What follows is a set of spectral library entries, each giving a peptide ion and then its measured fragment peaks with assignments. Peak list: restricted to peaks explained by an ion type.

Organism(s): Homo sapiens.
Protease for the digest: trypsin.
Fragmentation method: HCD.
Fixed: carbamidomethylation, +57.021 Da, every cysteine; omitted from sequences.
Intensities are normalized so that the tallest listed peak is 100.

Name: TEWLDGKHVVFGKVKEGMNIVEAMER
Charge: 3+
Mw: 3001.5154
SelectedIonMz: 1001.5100
peak_list:
- [231.097, 56, "b2"]
- [237.134, 12, "int(HV)"]
- [333.191, 11, "int(FGK)"]
- [415.197, 20, "int(WLD)"]
- [417.176, 65, "b3"]
- [432.260, 14, "int(VFGK)"]
- [506.238, 31, "y4"]
- [530.259, 12, "b4"]
- [635.278, 27, "y5"]
- [645.287, 9, "b5"]
- [703.840, 29, "y12(2+)"]
- [734.348, 45, "y6"]
- [753.375, 9, "y13(2+)"]
- [789.920, 11, "b14-18(2+)"]
- [798.929, 17, "b14(2+)"]
- [799.432, 18, "b14(2+)+i"]
- [845.931, 13, "y15(2+)"]
- [847.432, 23, "y7"]
- [918.497, 11, "b16-18(2+)"]
- [918.986, 10, "b16-17(2+)"]
- [919.475, 25, "y16(2+)"]
- [924.811, 15, "y24(3+)"]
- [925.148, 30, "y24(3+)+i"]
- [927.497, 12, "b16(2+)"]
- [949.452, 35, "b8-18"]
- [961.474, 40, "y8"]
- [968.999, 22, "y17(2+)"]
- [995.841, 13, "precursor-17(3+)"]
- [1018.536, 16, "y18(2+)"]
- [1066.527, 25, "b9"]
- [1087.065, 43, "y19(2+)"]
- [1092.512, 22, "y9"]
- [1149.536, 100, "y10"]
- [1165.598, 25, "b10"]
- [1179.621, 30, "y21(2+)"]
- [1228.633, 9, "y22-17(2+)"]
- [1237.146, 31, "y22(2+)"]
- [1278.579, 100, "y11"]
- [1293.686, 21, "y23(2+)"]
- [1312.668, 12, "b11"]
- [1406.674, 82, "y12"]
- [1505.739, 36, "y13"]
- [1690.861, 15, "y15"]
- [1837.916, 18, "y16"]
- [1936.992, 14, "y17"]
Assignment confidence: almost certain